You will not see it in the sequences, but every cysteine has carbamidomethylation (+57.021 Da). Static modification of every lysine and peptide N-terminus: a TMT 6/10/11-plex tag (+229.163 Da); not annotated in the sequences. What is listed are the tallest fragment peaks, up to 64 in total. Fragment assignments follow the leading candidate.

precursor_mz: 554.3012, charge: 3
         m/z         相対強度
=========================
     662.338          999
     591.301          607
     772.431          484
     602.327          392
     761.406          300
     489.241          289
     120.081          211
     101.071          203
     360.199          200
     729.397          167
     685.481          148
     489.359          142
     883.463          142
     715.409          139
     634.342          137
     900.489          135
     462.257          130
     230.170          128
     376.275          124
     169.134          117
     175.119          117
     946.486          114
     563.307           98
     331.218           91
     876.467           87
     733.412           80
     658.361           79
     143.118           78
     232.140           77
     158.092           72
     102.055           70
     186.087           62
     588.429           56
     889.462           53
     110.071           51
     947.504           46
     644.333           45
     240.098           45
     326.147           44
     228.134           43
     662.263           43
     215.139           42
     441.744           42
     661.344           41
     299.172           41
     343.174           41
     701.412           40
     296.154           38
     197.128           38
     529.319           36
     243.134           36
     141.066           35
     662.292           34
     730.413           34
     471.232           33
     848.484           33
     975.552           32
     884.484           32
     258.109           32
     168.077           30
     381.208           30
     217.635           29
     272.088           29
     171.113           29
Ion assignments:
101.071 immonium Q
102.055 immonium E
143.118 int. AV-CO
158.092 y1-NH3
171.113 int. AV
175.119 y1
186.087 int. QG
215.139 int. LE-CO
228.134 int. VQ
230.170 tag ion
232.140 y2
240.098 int. EQ-H2O
243.134 int. LE
258.109 int. EQ
299.172 int. AVQ
331.218 b1
343.174 y3-NH3
360.199 y3
441.744 y8-H2O 2+
462.257 b2
471.232 y4-H2O
489.241 y4
563.307 a3
591.301 b3
602.327 y5
634.342 a4
644.333 b4-H2O
662.338 b4
715.409 y6
733.412 a5
761.406 b5
772.431 y7
883.463 y8-NH3
889.462 b6
900.489 y8
946.486 b7
Assignment: TMEAVQGLLEQGR
Est. probability: 99%
Modifications: only the fixed ones
Formula: C67[13C]4H122N19[15N]O23S
Share of listed intensity explained: 75%
Residues whose order the peaks leave open: none

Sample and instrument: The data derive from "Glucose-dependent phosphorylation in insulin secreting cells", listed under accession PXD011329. Material from Rattus norvegicus was analysed. Sample details: strain: INS-1E; material: cell lysate; medium: Krebs-Ringer bicarbonate HEPES buffer; multiplexed conditions: high glucose 16.7 mM and low glucose 2.5 mM at 5, 30 and 60 min. Digestion: trypsin. The peptides were measured on LTQ Orbitrap Elite.